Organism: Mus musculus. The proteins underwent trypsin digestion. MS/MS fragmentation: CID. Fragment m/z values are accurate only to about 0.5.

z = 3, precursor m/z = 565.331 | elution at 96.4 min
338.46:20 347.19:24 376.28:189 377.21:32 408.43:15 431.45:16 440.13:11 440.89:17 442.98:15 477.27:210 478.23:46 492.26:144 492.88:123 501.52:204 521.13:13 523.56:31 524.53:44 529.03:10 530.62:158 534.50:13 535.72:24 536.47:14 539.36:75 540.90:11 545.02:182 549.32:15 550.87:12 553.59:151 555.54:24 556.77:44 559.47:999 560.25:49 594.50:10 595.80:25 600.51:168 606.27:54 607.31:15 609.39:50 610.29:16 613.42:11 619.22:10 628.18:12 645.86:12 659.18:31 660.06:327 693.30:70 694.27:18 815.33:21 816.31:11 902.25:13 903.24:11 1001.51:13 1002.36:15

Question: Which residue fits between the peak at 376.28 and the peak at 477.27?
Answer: The peaks are 100.99 apart, matching threonine (T) with residue mass 101.05.

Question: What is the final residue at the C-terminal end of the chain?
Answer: Lysine, written K.

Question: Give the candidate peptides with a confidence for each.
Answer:
* (+229.16)-FLEPVSVSETK(+229.16) | confident

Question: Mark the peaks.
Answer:
347.19	y4^2
376.28	y1
377.21	b1
477.27	y2
478.23	y2 iso1
492.26	b7-H2O^2
501.52	b7^2
535.72	b8-H2O^2
545.02	b8^2
559.47	p-H2O^3
600.51	b9-H2O^2
606.27	y3
607.31	y3 iso1
609.39	b9^2
660.06	b10^2
693.30	y4
694.27	y4 iso1
815.33	b5
816.31	b5 iso1